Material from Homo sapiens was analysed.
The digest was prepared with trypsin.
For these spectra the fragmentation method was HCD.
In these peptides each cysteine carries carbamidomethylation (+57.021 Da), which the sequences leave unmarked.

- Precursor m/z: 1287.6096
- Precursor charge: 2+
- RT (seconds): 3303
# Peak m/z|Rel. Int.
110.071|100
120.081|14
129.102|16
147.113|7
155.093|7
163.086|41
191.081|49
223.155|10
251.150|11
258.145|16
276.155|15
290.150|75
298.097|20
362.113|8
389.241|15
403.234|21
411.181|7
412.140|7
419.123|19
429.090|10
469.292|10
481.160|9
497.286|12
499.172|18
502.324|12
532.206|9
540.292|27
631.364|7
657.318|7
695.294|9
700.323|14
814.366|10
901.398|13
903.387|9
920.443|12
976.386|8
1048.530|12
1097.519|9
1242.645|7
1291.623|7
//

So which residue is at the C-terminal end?
It is lysine (K).

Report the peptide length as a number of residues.
Length: 21 residues.

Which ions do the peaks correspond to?
m/z 147.113: y1
m/z 276.155: y2
m/z 389.241: y3
m/z 502.324: y4
m/z 631.364: y5
m/z 920.443: y7
m/z 1048.530: y8
m/z 1291.623: y11
m/z 191.081: b1
m/z 290.150: b2
m/z 403.234: b3
m/z 540.292: b4
m/z 700.323: b5
m/z 814.366: b6
m/z 901.398: b7
m/z 1097.519: b9
m/z 129.102: y1-H2O
m/z 258.145: y2-H2O
m/z 163.086: a1
m/z 223.155: internal IH-CO
m/z 251.150: internal IH
m/z 298.097: internal HC
m/z 362.113: internal CNS
m/z 411.181: internal IHC
m/z 412.140: internal HCN
m/z 419.123: internal CEE
m/z 499.172: internal HCNS
m/z 532.206: internal CEEL
m/z 110.071: imm H
m/z 120.081: imm F

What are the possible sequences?
#1 (carb)-FVIHCNSPVWGADKCEELLEK | 99%

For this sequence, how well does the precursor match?
We calculate m/z 1287.6094, so the error is +0.1 ppm.

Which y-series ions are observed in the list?
y1, y2, y3, y4, y5, y7, y8 and y11.

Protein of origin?
Core histone macro-H2A.1 (MACROH2A1, O75367), residues 269 to 289.

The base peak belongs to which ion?
Peak at m/z 110.071, assigned imm H: the immonium ion of histidine.